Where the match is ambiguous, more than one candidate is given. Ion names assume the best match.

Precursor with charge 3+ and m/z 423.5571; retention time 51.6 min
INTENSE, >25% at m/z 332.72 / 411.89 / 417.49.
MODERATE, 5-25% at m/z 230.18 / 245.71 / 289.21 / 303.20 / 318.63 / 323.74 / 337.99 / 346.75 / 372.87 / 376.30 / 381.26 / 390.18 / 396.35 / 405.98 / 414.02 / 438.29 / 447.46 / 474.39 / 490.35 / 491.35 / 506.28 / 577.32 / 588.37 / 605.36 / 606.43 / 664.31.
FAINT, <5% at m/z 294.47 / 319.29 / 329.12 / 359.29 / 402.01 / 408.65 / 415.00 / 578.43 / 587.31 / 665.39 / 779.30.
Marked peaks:
376.30: y1
490.35: y2
245.71: y2^2
605.36: y3
303.20: y3^2
346.75: y4^2
506.28: b2
577.32: b3
289.21: b3^2
664.31: b4
332.72: b4^2
779.30: b5
390.18: b5^2
447.46: b6^2
587.31: y3-18
588.37: y3-17
323.74: b4-18^2
381.26: b5-18^2
438.29: b6-18^2
491.35: y2 M+1
578.43: b3 M+1
606.43: y3 M+1
665.39: b4 M+1
Candidates:
  (+229.16)-EM(+15.99)ASDNK(+229.16) [very strong, 99%]
Molecular formula: C46[13C]8H91N11[15N]2O19S
Bonds covered: 5 of 6
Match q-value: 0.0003
Stretches of unproven order: E1-M2

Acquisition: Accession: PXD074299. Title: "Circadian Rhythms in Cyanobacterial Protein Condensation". The sample analysed here came from Synechococcus elongatus PCC 7942 = FACHB-805. Sample details: strain: PCC 7942; time: dawn; extract: insoluble pellet fraction. Protein cleavage by trypsin. Instrument = Orbitrap Fusion Lumos; fragmentation = CID. MS2 resolution: low (0.5 m/z tolerance).